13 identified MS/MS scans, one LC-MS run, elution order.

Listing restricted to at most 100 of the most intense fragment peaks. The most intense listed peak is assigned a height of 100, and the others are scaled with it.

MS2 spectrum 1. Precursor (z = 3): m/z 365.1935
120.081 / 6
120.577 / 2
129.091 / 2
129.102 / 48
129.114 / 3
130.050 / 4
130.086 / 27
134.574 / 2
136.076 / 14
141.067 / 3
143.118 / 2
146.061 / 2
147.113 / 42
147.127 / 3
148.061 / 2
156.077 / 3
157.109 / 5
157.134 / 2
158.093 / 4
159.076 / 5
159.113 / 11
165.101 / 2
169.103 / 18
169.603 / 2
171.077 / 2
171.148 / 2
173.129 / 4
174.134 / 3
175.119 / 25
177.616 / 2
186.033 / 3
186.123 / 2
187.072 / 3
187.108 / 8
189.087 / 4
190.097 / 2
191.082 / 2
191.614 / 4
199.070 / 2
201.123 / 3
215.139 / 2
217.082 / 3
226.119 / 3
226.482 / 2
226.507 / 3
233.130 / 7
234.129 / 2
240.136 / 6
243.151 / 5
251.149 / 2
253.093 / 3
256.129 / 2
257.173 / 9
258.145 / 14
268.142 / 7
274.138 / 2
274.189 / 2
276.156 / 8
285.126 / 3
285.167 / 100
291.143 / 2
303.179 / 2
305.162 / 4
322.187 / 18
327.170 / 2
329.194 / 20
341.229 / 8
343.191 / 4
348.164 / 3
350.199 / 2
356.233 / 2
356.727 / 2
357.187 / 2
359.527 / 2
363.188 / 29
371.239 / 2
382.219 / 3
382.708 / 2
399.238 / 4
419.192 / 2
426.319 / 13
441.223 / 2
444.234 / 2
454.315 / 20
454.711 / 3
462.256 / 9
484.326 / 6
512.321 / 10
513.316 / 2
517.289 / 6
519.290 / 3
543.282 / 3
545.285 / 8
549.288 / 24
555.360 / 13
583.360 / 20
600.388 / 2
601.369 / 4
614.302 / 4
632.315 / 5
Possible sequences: {"RQPYSVSEK": "99%"}
Modifications: none; Measured neutral mass: 1092.559 Da; Order not fixed by the main ion series: R1-Q2
What each peak is:
- 129.102: y1-H2O
- 129.114: a1
- 130.086: y1-NH3
- 134.574: b2-NH3²⁺
- 136.076: immonium Y
- 147.113: y1
- 159.113: int. SV-CO
- 187.108: int. SV
- 189.087: int. SE-CO
- 191.614: b3²⁺
- 199.070: int. SE-H2O
- 217.082: int. SE
- 226.119: int. QP
- 256.129: int. SVS-H2O
- 257.173: a2
- 258.145: y2-H2O
- 268.142: b2-NH3
- 274.138: int. SVS
- 276.156: y2
- 285.167: b2
- 348.164: y6-NH3²⁺
- 357.187: b6-H2O²⁺
- 363.188: y3
- 382.219: b3
- 462.256: y4
- 517.289: a4
- 545.285: b4
- 549.288: y5
- 614.302: b5-H2O
- 632.315: b5

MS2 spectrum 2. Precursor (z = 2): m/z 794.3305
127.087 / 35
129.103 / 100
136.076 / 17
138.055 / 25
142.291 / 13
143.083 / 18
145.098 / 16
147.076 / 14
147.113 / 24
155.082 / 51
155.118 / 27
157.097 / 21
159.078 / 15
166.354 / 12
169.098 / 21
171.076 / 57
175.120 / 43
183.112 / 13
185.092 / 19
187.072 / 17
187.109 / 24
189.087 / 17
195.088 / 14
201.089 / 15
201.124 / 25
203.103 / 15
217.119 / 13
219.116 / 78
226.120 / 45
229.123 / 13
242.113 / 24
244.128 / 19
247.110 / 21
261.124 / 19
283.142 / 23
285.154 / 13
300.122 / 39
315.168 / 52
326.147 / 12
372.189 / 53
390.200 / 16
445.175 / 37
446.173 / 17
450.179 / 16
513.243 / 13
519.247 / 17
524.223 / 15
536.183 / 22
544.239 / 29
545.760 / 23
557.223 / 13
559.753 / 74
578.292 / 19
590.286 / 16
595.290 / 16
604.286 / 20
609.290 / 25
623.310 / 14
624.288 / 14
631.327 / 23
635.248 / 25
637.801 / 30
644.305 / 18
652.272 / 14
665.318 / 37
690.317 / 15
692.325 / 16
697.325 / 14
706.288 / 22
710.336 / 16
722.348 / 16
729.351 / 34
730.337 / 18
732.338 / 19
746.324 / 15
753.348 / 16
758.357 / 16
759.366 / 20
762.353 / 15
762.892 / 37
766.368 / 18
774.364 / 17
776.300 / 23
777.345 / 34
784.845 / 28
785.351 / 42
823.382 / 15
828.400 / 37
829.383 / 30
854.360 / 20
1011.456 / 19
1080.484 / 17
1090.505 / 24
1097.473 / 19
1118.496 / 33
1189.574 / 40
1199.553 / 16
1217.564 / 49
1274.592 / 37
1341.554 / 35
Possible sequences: {"M[Oxidation]VDESEQYAEQDK": "90%"}
Modifications: oxidation on M1; Measured neutral mass: 1586.646 Da; Order not fixed by the main ion series: M1-V2, D3-E4, S5-Q7, Q11-D12
What each peak is:
- 129.103: y1-H2O
- 136.076: immonium Y
- 147.113: y1
- 183.112: b2-CH4SO
- 219.116: a2
- 244.128: y2-H2O
- 247.110: b2
- 372.189: y3-H2O
- 390.200: y3
- 519.247: y4
- 590.286: y5
- 753.348: y6
- 1097.473: y9
- 1341.554: y11

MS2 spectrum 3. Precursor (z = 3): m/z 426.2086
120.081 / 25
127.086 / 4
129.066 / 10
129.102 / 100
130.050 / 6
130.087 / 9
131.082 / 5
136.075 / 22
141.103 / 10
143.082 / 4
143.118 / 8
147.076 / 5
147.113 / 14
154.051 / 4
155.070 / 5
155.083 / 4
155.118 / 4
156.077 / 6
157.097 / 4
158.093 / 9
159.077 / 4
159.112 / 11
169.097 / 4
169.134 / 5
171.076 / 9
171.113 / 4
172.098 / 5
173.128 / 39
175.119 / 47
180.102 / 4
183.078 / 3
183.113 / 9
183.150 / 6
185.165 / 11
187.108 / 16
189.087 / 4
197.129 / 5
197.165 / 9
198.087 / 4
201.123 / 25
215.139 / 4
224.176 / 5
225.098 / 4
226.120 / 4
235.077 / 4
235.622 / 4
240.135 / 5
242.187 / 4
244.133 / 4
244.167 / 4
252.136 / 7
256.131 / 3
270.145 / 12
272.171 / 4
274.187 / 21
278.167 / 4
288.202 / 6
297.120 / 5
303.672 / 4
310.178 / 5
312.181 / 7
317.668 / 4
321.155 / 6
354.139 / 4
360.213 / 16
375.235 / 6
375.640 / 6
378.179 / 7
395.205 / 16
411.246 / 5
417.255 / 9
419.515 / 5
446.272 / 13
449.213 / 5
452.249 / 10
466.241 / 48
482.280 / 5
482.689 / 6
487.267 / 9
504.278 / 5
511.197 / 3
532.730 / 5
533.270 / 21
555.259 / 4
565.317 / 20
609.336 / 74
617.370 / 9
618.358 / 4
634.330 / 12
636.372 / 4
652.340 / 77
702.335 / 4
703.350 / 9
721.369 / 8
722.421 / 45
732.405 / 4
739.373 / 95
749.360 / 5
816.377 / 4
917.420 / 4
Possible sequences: {"VIM[Oxidation]TNFNHER": "90%"}
Modifications: oxidation on M3; Measured neutral mass: 1275.604 Da; Order not fixed by the main ion series: V1-I2, N7-E9
What each peak is:
- 120.081: immonium F
- 158.093: y1-NH3
- 175.119: y1
- 185.165: a2
- 532.730: y8²⁺
- 555.259: y4
- 702.335: y5
- 816.377: y6
- 917.420: y7

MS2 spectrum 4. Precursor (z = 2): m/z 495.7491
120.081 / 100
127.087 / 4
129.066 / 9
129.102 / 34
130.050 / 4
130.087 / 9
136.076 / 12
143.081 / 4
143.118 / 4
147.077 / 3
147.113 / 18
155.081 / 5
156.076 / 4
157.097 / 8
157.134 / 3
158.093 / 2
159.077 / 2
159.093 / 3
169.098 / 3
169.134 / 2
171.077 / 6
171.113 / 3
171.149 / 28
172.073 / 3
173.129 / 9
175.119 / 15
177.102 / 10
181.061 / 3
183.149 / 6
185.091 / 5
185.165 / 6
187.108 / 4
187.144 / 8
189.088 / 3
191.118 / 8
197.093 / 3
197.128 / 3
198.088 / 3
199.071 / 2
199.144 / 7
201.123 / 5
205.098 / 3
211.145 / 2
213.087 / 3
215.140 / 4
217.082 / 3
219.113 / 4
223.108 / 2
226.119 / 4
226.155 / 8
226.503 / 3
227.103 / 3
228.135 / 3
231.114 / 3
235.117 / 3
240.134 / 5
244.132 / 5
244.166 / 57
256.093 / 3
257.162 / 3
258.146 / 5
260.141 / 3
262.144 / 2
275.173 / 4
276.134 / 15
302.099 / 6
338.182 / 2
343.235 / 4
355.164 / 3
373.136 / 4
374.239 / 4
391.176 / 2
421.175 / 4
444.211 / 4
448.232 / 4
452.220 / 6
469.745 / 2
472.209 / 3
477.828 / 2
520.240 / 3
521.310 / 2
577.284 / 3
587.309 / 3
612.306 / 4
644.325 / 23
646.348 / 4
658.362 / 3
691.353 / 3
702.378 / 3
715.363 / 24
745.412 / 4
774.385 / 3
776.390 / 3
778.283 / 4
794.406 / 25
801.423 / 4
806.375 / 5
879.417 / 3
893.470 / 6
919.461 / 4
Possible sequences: {"AGFAGEDVPK": "99%"}
Modifications: none; Measured neutral mass: 989.484 Da; Order not fixed by the main ion series: E6-D7
What each peak is:
- 120.081: immonium F
- 129.066: b2
- 129.102: y1-H2O
- 130.087: y1-NH3
- 147.113: y1
- 226.155: y2-H2O
- 244.166: y2
- 276.134: b3
- 302.099: int. GED
- 343.235: y3
- 373.136: int. AGED
- 587.309: y5
- 644.325: y6
- 715.363: y7
- 919.461: y9

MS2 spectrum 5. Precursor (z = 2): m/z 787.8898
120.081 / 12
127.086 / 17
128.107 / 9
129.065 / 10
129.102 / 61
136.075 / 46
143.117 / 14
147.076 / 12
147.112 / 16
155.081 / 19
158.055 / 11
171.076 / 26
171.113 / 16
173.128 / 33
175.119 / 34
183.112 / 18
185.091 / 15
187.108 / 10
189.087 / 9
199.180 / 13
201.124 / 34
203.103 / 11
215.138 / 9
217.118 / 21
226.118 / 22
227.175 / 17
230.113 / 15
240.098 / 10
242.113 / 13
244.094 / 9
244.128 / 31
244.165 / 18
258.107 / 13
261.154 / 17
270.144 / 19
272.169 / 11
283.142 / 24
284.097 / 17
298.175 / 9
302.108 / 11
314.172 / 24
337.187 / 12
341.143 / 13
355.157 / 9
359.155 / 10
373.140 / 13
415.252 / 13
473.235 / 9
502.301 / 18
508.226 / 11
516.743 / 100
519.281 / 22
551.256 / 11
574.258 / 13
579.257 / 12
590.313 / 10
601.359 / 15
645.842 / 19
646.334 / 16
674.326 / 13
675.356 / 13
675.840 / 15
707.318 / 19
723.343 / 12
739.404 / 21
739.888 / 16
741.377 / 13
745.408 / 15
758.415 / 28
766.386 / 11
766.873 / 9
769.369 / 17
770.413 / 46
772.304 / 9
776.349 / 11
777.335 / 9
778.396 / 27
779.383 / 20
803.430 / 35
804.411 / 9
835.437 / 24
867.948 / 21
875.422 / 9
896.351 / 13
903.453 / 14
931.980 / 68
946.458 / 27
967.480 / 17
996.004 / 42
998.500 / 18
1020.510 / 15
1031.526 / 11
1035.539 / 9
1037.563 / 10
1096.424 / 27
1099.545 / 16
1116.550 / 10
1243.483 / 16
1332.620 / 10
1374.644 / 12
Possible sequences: {"VTSSTTYSM[Oxidation]VGALNK": "99%"}
Modifications: oxidation on M9; Measured neutral mass: 1573.765 Da; Order not fixed by the main ion series: V1-T2, S3-T5, S8-M9, G11-L13
What each peak is:
- 129.102: y1-H2O
- 136.075: immonium Y
- 147.112: y1
- 173.128: a2
- 183.112: b2-H2O
- 201.124: b2
- 244.128: y2-NH3
- 261.154: y2
- 270.144: b3-H2O
- 502.301: y5
- 601.359: y6
- 779.383: p-NH3²⁺
- 835.437: y8
- 998.500: y9
- 1099.545: y10
- 1374.644: y13

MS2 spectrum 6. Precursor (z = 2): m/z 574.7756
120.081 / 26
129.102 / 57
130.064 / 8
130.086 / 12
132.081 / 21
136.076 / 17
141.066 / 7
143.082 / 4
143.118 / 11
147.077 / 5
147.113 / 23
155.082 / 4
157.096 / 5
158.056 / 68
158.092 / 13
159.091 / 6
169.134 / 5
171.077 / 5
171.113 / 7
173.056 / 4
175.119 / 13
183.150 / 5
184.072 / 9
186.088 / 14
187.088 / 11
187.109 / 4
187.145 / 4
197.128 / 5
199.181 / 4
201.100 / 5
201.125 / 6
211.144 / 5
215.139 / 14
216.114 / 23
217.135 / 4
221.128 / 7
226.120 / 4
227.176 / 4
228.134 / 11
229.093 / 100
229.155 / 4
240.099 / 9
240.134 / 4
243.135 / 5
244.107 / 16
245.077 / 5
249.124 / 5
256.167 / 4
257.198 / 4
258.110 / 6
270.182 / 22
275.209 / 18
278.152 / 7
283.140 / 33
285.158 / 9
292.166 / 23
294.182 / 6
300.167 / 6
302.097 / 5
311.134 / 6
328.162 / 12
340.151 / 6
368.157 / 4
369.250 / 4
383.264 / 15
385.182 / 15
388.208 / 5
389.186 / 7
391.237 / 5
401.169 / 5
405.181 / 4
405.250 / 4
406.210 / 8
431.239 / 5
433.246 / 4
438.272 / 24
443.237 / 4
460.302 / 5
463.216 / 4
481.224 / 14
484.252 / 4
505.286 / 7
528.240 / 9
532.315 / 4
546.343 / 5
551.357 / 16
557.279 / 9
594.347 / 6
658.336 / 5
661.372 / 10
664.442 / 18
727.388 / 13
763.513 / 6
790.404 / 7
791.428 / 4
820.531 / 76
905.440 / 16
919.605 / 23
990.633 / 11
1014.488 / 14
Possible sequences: {"GWDEGVVQMK": "90%"}
Modifications: none; Measured neutral mass: 1147.537 Da; Order not fixed by the main ion series: G1-W2, G5-V6
What each peak is:
- 129.102: y1-H2O
- 130.086: y1-NH3
- 147.113: y1
- 159.091: immonium W
- 216.114: a2
- 244.107: b2
- 278.152: y2
- 389.186: y3-NH3
- 406.210: y3
- 505.286: y4
- 661.372: y6
- 790.404: y7
- 905.440: y8

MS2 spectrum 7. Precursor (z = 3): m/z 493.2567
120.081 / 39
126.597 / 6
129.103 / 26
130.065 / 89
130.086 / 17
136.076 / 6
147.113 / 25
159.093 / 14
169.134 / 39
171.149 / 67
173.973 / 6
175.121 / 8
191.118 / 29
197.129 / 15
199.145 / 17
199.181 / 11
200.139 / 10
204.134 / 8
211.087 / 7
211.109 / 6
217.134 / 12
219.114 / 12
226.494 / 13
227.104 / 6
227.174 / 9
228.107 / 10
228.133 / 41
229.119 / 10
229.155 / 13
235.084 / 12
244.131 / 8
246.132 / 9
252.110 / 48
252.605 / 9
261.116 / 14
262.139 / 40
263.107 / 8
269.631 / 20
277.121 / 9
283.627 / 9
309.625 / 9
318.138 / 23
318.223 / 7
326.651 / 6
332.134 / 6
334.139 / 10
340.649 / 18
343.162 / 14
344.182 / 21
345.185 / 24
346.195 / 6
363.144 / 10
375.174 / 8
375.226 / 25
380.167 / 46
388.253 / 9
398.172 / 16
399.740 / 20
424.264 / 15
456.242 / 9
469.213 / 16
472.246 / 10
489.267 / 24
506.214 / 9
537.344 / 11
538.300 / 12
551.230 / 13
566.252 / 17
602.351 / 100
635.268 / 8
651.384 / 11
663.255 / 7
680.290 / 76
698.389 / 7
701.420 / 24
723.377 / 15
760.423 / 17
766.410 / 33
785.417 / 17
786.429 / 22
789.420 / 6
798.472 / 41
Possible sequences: {"NHQWNPVINLDK": "99%"}
Modifications: none; Measured neutral mass: 1476.748 Da; Order not fixed by the main ion series: N1-H2
What each peak is:
- 129.103: y1-H2O
- 130.086: y1-NH3
- 147.113: y1
- 159.093: immonium W
- 235.084: b2-NH3
- 244.131: y2-H2O
- 252.110: b2
- 262.139: y2
- 283.627: b4²⁺
- 332.134: b5-NH3²⁺
- 340.649: b5²⁺
- 343.162: int. NLD
- 363.144: b3-NH3
- 375.226: y3
- 380.167: b3
- 399.740: y7²⁺
- 456.242: int. INLD
- 489.267: y4
- 566.252: b4
- 602.351: y5
- 680.290: b5
- 701.420: y6
- 798.472: y7

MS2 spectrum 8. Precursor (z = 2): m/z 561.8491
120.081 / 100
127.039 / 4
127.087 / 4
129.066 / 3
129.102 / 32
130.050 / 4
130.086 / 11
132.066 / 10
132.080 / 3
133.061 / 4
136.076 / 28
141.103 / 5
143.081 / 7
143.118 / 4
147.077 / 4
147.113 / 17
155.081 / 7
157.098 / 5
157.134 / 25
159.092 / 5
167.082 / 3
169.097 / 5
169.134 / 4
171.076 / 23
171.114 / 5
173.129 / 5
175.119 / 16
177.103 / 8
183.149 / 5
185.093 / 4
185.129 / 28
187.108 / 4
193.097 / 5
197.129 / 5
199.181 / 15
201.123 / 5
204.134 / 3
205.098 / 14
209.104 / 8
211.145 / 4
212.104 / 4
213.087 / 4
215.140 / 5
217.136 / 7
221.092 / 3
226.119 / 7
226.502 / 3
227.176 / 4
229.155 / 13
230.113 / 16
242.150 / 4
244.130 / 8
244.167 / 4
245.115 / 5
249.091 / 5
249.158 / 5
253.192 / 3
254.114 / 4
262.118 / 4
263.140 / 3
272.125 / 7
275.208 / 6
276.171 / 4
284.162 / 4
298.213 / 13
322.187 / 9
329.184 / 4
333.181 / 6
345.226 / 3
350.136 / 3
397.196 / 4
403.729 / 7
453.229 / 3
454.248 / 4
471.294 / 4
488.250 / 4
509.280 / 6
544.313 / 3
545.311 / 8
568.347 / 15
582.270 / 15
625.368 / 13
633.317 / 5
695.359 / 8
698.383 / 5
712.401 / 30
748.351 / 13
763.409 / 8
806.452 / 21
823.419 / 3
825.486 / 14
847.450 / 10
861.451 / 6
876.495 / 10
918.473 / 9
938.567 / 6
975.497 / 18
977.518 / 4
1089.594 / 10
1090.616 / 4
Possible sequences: {"AIIISGPPGIGK": "99%"}
Modifications: none; Measured neutral mass: 1121.684 Da; Order not fixed by the main ion series: A1-I2, P8-I10
What each peak is:
- 129.102: y1-H2O
- 130.086: y1-NH3
- 147.113: y1
- 157.134: a2
- 185.129: b2
- 187.108: y2-NH3
- 204.134: y2
- 298.213: b3
- 471.294: y5
- 568.347: y6
- 625.368: y7
- 712.401: y8
- 825.486: y9
- 938.567: y10

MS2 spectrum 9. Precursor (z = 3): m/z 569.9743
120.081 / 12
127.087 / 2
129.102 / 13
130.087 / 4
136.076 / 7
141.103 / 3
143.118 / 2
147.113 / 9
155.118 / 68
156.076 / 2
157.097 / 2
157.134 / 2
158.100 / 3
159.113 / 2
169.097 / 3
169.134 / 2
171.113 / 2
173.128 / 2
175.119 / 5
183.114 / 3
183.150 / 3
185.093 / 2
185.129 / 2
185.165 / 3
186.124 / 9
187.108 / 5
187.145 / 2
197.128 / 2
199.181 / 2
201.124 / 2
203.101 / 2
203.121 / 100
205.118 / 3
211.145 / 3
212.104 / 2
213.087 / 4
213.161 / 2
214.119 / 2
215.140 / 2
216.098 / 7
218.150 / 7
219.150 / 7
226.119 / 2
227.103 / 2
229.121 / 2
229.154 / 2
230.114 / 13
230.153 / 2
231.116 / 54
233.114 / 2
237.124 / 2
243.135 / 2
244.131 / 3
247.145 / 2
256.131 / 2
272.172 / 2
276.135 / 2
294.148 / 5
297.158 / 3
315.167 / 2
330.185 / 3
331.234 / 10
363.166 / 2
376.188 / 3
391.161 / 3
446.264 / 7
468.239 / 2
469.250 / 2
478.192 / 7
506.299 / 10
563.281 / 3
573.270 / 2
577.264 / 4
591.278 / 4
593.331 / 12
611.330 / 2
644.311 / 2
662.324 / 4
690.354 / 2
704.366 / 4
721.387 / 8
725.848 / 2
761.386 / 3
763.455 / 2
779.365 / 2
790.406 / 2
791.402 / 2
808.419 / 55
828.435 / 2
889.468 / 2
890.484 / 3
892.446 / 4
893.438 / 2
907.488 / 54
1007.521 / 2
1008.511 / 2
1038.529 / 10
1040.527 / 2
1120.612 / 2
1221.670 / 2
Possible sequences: {"NVSSVTLEDHQILPR": "90%"}
Modifications: none; Measured neutral mass: 1706.901 Da; Order not fixed by the main ion series: N1-V2, S3-V5, E8-D9, H10-I12
What each peak is:
- 175.119: y1
- 186.124: a2
- 214.119: b2
- 272.172: y2
- 611.330: y10²⁺
- 662.324: b12²⁺
- 763.455: y6
- 1007.521: y8
- 1120.612: y9
- 1221.670: y10

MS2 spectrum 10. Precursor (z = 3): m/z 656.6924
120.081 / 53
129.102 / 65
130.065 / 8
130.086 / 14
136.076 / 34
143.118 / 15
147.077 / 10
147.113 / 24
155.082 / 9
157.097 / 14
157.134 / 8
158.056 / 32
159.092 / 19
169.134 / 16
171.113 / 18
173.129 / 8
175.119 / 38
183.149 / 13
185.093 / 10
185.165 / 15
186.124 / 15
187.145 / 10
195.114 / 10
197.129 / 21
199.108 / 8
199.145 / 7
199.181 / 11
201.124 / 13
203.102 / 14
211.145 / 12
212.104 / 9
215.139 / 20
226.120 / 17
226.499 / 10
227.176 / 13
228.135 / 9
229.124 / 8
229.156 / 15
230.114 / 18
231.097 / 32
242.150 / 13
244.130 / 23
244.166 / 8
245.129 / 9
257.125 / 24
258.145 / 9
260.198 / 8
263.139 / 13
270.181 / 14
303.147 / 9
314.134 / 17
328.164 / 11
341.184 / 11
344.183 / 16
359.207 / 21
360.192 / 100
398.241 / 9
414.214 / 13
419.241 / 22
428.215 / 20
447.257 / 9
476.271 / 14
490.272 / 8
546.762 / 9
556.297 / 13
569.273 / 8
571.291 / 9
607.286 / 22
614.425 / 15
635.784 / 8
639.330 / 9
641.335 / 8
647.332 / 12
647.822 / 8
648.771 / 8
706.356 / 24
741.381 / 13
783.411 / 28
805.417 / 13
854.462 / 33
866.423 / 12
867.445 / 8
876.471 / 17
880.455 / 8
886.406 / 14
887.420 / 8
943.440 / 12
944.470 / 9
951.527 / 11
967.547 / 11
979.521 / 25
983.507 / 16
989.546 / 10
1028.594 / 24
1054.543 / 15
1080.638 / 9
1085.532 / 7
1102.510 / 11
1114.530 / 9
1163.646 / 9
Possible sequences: {"LTAERPDPVLAVVC[Carbamidomethyl]GAATK": "99%"}
Modifications: carbamidomethylation on C14; Measured neutral mass: 1967.055 Da; Order not fixed by the main ion series: L1-T2, A3-P8, L10-A11, G15-T18
What each peak is:
- 129.102: y1-H2O
- 130.086: y1-NH3
- 147.113: y1
- 187.145: a2
- 197.129: b2-H2O
- 215.139: b2
- 447.257: y5
- 607.286: y6
- 706.356: y7
- 805.417: y8
- 880.455: b8
- 951.527: a9
- 979.521: b9
- 989.546: y10
- 1163.646: b11

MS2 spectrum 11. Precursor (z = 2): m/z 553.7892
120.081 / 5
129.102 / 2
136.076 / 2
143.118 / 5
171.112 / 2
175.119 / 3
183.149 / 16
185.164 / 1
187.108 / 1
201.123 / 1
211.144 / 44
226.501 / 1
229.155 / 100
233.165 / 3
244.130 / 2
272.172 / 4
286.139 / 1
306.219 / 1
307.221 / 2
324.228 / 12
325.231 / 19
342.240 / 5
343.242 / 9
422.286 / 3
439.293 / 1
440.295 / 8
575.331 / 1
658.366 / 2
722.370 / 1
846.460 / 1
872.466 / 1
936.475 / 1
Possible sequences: {"GLDVM[Oxidation]TWLR": "90%"}
Modifications: oxidation on M5; Measured neutral mass: 1105.564 Da; Order not fixed by the main ion series: G1-L2, T6-L8
What each peak is:
- 143.118: a2
- 171.112: b2
- 175.119: y1
- 286.139: b3
- 575.331: y4
- 658.366: y5-CH4SO
- 722.370: y5
- 872.466: y7-CH4SO
- 936.475: y7

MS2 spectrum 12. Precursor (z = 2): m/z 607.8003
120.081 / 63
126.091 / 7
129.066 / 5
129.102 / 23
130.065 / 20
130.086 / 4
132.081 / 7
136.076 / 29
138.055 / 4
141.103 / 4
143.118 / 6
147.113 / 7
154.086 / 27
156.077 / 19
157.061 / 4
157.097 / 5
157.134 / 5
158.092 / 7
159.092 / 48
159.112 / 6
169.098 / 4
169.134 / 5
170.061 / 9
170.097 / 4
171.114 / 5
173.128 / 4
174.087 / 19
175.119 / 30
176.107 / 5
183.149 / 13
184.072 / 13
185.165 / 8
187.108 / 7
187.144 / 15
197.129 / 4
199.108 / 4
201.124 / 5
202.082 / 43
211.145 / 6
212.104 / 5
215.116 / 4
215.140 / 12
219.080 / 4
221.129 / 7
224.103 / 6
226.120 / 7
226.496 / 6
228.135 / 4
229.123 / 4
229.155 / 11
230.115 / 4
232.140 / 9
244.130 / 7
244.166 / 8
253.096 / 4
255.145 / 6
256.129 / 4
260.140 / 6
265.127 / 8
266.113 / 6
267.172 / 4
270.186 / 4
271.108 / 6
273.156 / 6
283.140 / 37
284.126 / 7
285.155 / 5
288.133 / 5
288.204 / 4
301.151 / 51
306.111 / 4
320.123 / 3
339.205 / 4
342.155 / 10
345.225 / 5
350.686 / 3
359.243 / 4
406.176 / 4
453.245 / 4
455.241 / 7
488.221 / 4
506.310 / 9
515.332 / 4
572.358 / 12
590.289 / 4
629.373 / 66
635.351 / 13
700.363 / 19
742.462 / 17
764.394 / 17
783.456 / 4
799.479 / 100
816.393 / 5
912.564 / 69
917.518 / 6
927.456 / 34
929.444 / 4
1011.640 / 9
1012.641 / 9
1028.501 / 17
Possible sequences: {"WTYEEFALR": "90%"}
Modifications: none; Measured neutral mass: 1213.586 Da; Order not fixed by the main ion series: none
What each peak is:
- 120.081: immonium F
- 136.076: immonium Y
- 158.092: y1-NH3
- 159.092: immonium W
- 175.119: y1
- 260.140: a2
- 288.133: b2
- 288.204: y2
- 359.243: y3
- 506.310: y4
- 635.351: y5
- 764.394: y6
- 927.456: y7
- 1028.501: y8

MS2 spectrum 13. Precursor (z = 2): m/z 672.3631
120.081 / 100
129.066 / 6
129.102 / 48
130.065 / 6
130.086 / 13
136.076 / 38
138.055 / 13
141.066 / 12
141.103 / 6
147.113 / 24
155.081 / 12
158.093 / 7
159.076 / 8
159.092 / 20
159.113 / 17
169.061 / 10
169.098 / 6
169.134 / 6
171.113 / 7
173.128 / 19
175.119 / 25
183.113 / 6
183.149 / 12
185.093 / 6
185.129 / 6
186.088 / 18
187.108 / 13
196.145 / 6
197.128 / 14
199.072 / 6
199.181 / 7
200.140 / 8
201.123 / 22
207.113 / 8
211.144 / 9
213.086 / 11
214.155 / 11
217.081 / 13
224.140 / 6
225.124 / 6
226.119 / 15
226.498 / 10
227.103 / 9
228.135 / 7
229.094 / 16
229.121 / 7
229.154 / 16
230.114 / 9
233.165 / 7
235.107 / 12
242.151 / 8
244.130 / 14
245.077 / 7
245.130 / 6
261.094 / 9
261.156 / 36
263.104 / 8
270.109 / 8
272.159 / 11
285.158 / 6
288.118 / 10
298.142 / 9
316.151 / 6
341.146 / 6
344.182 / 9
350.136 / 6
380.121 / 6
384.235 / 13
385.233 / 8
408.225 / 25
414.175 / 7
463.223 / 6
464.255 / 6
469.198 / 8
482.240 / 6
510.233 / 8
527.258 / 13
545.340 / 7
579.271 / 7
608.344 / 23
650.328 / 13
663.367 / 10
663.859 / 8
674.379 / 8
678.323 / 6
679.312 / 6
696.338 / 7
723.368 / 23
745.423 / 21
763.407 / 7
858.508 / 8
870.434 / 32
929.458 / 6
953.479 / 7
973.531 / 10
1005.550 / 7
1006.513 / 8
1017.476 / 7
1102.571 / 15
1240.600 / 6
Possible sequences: {"QLEDIAESLGLR": "90%"}
Modifications: none; Measured neutral mass: 1342.712 Da; Order not fixed by the main ion series: S8-L11
What each peak is:
- 158.093: y1-NH3
- 175.119: y1
- 214.155: a2
- 224.140: b2-H2O
- 225.124: b2-NH3
- 242.151: b2
- 469.198: b4-NH3
- 545.340: y5
- 608.344: y11²⁺
- 663.367: p-H2O²⁺
- 663.859: p-NH3²⁺
- 674.379: y6
- 745.423: y7
- 858.508: y8
- 973.531: y9
- 1102.571: y10

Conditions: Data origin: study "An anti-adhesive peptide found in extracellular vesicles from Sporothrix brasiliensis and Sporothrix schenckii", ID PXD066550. The sample was obtained from Sporothrix sp. Proteins were subjected to digestion with trypsin. Instrument: Orbitrap Exploris 480, HCD.